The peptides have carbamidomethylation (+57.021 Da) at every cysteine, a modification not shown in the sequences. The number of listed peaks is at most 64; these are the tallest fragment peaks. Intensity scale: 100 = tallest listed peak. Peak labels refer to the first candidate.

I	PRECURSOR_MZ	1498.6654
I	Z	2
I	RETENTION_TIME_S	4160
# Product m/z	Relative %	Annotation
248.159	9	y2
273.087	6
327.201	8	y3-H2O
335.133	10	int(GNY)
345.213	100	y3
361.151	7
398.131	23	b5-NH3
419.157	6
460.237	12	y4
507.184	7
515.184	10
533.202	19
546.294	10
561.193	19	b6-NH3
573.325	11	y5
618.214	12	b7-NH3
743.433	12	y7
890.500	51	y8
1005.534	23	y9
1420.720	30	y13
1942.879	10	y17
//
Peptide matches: {"AGDGNYGYNAATEEYGNMIDFGILDPTK": 0.90}
Mods: none
Molecular formula: C131H190N32O47S
Precursor error: -0.6 ppm
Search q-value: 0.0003
Neutral mass: 2995.316 Da
Order not fixed by the main ion series: A1-A11, T12-Y15, G16-I19, G22-I23, T27-K28

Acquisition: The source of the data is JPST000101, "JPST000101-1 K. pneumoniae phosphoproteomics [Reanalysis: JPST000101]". Sampled organism(s): Klebsiella pneumoniae. Experimental condition: extract: phosphopeptide enrichment. The proteins had been digested by trypsin. Acquisition instrument: TripleTOF 5600.